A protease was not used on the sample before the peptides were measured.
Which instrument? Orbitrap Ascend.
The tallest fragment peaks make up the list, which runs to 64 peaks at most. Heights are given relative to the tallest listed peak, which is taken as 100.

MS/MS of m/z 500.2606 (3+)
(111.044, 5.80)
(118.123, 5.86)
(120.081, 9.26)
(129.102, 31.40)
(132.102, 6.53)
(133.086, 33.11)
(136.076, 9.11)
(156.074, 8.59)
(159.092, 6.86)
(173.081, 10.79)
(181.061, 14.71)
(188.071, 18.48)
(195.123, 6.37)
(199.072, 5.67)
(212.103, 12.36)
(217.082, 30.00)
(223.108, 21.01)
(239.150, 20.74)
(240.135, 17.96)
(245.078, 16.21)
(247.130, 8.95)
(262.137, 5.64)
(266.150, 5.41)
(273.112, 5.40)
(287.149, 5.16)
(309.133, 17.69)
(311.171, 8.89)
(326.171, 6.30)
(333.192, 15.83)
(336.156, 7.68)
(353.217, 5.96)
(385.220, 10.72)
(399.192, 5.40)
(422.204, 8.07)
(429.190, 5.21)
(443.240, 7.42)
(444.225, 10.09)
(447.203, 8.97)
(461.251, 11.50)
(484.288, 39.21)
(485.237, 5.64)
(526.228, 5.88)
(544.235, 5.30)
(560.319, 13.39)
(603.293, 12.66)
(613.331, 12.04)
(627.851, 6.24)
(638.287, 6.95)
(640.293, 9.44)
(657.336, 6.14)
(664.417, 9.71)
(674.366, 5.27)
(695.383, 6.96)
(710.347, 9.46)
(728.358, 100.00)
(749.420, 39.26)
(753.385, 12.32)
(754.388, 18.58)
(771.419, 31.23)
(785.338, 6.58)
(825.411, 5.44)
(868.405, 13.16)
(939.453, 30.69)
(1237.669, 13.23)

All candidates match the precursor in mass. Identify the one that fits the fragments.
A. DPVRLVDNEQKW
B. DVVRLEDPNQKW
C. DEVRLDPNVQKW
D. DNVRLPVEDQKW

Choose C, DEVRLDPNVQKW.

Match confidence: 0.99
Peaks accounted for:
ion	m/z
Imm-W	159.092
a2	217.082
b2	245.078
internal-PNV	311.171
internal-LDP	326.171
y2	333.192
internal-EVR	385.220
y3-H2O	443.240
y3-NH3	444.225
y3	461.251
internal-VRLD	484.288
y4	560.319
b5	613.331
y10 2+	627.851
y5-NH3	657.336
y5	674.366
b6-H2O	710.347
b6	728.358
y6-NH3	754.388
y6	771.419
b7	825.411
b8	939.453
y10-NH3	1237.669